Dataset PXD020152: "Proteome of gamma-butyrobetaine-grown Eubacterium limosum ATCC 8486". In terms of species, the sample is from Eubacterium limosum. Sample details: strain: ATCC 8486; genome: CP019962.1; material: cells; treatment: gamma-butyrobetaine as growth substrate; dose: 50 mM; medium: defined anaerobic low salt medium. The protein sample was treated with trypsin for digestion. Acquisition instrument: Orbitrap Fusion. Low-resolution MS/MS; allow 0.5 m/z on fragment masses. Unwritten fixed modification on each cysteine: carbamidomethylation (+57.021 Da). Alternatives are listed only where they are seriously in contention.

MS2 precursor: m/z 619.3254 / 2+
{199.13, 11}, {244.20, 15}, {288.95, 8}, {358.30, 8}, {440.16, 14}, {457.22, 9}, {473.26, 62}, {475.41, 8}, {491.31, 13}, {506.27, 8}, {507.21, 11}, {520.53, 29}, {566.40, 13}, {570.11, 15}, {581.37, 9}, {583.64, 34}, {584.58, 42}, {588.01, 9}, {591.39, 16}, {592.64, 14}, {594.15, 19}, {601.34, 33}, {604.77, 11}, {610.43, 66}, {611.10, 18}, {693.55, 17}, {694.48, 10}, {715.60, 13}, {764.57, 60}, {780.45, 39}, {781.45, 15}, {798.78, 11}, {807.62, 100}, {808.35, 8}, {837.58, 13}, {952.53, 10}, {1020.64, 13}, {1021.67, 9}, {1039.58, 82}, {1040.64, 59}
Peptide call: VVSDGSYQIAAK [99%]
Chemical formula: C54H88N14O19
Calculated monoisotopic mass: 1236.6350 Da
Precursor mass error: +1.0 ppm
Intensity explained: 41%
Cleavages seen: 7 of 11
Protein: Uncharacterized protein (B2M23_00660, A0AAC9QR19)
Location: 1374-1385
Organism: Eubacterium limosum
Measured neutral mass: 1236.636 Da
Order not shown by the fragments: Y7-A10, A11-K12
Peak labels: 1039.58 (y10) | 610.43 (precursor-18^2) | 1040.64 (y10 M+1) | 780.45 (y7) | 520.53 (y10^2) | 693.55 (y6) | 781.45 (y7 M+1) | 570.11 (y11^2) | 1020.64 (b10) | 837.58 (y8) | 199.13 (b2) | 694.48 (y6 M+1) | 952.53 (y9) | 1021.67 (b10 M+1)